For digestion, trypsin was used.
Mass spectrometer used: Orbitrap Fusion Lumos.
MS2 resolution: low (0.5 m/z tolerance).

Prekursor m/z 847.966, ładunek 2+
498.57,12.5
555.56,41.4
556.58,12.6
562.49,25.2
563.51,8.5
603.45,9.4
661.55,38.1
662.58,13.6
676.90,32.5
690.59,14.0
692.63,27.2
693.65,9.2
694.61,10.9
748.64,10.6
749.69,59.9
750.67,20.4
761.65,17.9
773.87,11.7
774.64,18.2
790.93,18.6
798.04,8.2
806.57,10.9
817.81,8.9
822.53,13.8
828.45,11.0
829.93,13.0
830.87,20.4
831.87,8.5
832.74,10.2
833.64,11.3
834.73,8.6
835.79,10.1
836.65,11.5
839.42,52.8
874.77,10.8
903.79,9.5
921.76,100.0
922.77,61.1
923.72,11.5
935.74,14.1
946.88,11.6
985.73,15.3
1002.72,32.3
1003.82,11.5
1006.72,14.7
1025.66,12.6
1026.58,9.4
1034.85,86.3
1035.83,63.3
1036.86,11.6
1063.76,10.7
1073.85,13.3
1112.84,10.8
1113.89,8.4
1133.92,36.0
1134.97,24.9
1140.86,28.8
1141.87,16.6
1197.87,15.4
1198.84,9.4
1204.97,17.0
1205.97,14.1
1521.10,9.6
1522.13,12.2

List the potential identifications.
#1 DLDFAVIATGHGPLLR	0.99

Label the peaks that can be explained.
498.57 (y4) | 555.56 (y5) | 556.58 (y5 iso1) | 562.49 (b5) | 563.51 (b5 iso1) | 661.55 (b6) | 662.58 (b6 iso1) | 692.63 (y6) | 693.65 (y6 iso1) | 749.69 (y7) | 750.67 (y7 iso1) | 774.64 (b7) | 790.93 (y15++) | 832.74 (y8-H2O) | 833.64 (y8-NH3) | 839.42 (parent-H2O++) | 921.76 (y9) | 922.77 (y9 iso1) | 985.73 (b10-H2O) | 1034.85 (y10) | 1035.83 (y10 iso1) | 1112.84 (a11) | 1133.92 (y11) | 1134.97 (y11 iso1) | 1140.86 (b11) | 1141.87 (b11 iso1) | 1197.87 (b12) | 1198.84 (b12 iso1) | 1204.97 (y12) | 1205.97 (y12 iso1) | 1521.10 (b15)

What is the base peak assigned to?
Identity of m/z 921.76: y9 - the last 9 residues (ATGHGPLLR), charge 1+.

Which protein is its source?
Flavodoxin-like domain-containing protein (SELMODRAFT_448354, D8T6P8), residues 268 to 283; number of other genes with the same peptide: 1.

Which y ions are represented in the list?
y4, y5, y6, y7, y9, y10, y11, y12 and y15.

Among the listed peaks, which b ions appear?
b5, b6, b7, b11, b12 and b15.